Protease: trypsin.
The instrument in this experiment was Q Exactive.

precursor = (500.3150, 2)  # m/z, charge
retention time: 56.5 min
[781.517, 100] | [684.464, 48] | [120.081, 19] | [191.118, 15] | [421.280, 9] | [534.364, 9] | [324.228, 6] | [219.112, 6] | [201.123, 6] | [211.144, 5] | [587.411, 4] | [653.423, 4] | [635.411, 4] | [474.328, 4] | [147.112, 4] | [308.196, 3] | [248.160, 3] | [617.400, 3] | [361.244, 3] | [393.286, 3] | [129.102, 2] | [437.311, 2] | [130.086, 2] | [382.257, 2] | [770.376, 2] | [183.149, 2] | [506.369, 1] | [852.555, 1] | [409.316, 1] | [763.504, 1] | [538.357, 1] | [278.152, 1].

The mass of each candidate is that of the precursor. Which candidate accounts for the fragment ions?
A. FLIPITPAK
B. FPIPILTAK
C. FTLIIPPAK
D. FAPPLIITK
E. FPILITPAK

Option D.

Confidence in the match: 99%
Annotated peaks: 147.112 is y1 | 248.160 is y2 | 361.244 is y3 | 474.328 is y4 | 587.411 is y5 | 684.464 is y6 | 781.517 is y7 | 852.555 is y8 | 219.112 is b2 | 129.102 is y1-H2O | 130.086 is y1-NH3 | 763.504 is y7-H2O | 382.257 is y7-H2O++ | 191.118 is a2 | 183.149 is int PL-CO | 211.144 is int PL | 308.196 is int PPL | 324.228 is int PLI | 421.280 is int PPLI | 437.311 is int PLII | 534.364 is int PPLII | 538.357 is int PLIIT | 635.411 is int PPLIIT | 120.081 is immonium F